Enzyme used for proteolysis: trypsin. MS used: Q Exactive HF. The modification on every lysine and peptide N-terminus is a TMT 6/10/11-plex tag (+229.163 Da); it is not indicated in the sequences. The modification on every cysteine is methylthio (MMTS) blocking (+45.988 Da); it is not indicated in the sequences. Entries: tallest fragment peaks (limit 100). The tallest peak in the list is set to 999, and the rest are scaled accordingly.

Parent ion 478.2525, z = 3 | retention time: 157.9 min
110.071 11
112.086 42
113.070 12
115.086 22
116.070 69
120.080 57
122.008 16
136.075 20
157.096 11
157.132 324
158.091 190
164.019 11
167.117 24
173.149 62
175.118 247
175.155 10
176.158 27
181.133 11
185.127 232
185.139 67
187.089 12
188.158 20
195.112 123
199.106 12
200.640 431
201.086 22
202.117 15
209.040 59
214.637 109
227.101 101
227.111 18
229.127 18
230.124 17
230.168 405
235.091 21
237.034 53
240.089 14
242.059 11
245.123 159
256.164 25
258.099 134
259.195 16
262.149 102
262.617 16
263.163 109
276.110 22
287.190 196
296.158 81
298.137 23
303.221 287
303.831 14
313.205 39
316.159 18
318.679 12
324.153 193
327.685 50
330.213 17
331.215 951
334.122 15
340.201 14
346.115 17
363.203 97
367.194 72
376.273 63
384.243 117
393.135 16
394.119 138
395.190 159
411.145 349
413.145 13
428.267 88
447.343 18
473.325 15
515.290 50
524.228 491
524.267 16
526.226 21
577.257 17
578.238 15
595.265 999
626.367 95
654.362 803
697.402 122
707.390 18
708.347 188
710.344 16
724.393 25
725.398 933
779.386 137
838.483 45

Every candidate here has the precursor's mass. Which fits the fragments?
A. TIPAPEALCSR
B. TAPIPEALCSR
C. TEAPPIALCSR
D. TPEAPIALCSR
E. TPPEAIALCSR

E - TPPEAIALCSR.

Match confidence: 0.99
Fragment matches: 112.086 = imm. R-NH3, 157.132 = int AI-CO, 158.091 = y_1-NH3+, 167.117 = int PP-CO, 175.118 = y_1+, 185.127 = int AI, 195.112 = int PP, 199.106 = int PE-CO, 201.086 = int EA, 209.040 = int CS-CO, 227.101 = int PE, 230.168 = cleaved tag, 237.034 = int CS, 245.123 = y_2-NH3+, 256.164 = int AIA, 262.149 = y_2+, 262.617 = y_4++, 298.137 = y_5++, 303.221 = a_1+, 324.153 = int PPE, 331.215 = b_1+, 334.122 = int ALC, 393.135 = y_3-H2O+, 394.119 = y_3-NH3+, 395.190 = int PPEA, 411.145 = y_3+, 428.267 = b_2+, 524.228 = y_4+, 577.257 = y_5-H2O+, 578.238 = y_5-NH3+, 595.265 = y_5+, 626.367 = a_4+, 654.362 = b_4+, 697.402 = a_5+, 707.390 = b_5-H2O+, 708.347 = y_6+, 725.398 = b_5+, 779.386 = y_7+, 838.483 = b_6+